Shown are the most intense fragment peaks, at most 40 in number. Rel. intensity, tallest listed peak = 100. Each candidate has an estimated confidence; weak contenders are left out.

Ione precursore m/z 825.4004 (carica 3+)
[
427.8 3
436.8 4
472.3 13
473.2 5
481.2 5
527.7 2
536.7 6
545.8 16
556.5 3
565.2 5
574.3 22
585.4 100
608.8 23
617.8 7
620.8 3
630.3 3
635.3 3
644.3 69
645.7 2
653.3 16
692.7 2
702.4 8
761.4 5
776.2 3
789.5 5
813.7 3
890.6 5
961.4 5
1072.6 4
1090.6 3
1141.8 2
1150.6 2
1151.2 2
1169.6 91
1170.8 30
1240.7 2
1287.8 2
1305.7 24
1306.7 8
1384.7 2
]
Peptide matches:
  [+229.1629]-ATATGASTAEGSAPPEEEDNALR: 90%
Elemental formula: C98[13C]4H165N28[15N]O42 | Calculated monoisotopic mass: 2473.1771 Da | Error: +0.9 ppm | Intensity explained: 80% | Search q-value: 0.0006 | Residues the ladder does not order: A1-A6, G11-S12, P14-L22
Peak annotations: y10(2+) at 585.4, y10 at 1169.6, b13-H2O(2+) at 644.3, b13 at 1305.7, b12-H2O(2+) at 608.8, b4 or b11(2+) at 574.3, b13(2+) at 653.3, b10(2+) at 545.8, b6 at 702.4, b13 M+1 at 1306.7, b12(2+) at 617.8, b8 at 890.6, b9 at 961.4, b7 at 789.5, b10 at 1090.6, y11(2+) at 620.8, b4-H2O at 556.5, y11 at 1240.7, b22-H2O(2+) at 1141.8, b22(2+) at 1150.6

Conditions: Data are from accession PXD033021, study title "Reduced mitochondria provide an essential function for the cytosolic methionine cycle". Taxonomy: Paratrimastix pyriformis. The protein sample was treated with trypsin for digestion. Spectra were recorded on Orbitrap Fusion using CID fragmentation. MS2 resolution: low (0.5 m/z tolerance).